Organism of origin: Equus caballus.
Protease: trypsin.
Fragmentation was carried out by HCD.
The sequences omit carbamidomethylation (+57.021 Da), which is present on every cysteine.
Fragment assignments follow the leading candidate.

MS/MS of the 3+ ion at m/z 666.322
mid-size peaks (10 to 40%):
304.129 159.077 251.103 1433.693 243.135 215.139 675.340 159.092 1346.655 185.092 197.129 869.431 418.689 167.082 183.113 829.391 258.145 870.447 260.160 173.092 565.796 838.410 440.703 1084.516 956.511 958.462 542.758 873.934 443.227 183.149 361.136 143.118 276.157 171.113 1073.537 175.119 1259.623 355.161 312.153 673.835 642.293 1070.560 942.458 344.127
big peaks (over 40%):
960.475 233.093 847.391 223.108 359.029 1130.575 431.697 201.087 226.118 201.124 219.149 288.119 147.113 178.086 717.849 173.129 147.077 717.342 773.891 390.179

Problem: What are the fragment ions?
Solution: 147.113 (y1 +K); 276.157 (y2 +E); 675.340 (y5 +RNE); 847.391 (y7 +GD); 960.475 (y8 +L); 1130.575 (y10 +GI); 565.796 (y10^2); 1259.623 (y11 +E); 1346.655 (y12 +S); 673.835 (y12^2); 1433.693 (y13 +S); 717.342 (y13^2); 773.891 (y14^2 +L); 838.410 (y15^2 +E); 873.934 (y16^2 +A); 251.103 (b2 +YS); 258.145 (y2-H2O); 829.391 (y7-H2O); 942.458 (y8-H2O); 233.093 (b2-H2O); 304.129 (b3-H2O); 223.108 (a2); 143.118 (int GI-CO); 159.077 (int SA); 171.113 (int GI); 173.092 (int AE-CO); 173.129 (int LS-CO); 183.113 (int LS-H2O); 201.087 (int AE); 201.124 (int LS); 215.139 (int EL-CO); 243.135 (int EL); 288.119 (int SAE); 361.136 (int SSEG); 717.849 (y13^2 isotope)

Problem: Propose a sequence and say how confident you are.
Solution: YSAELSSEGILGDRNEEK 0.99

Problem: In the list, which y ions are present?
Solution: y1, y2, y5, y7, y8, y10, y11, y12, y13, y14, y15 and y16.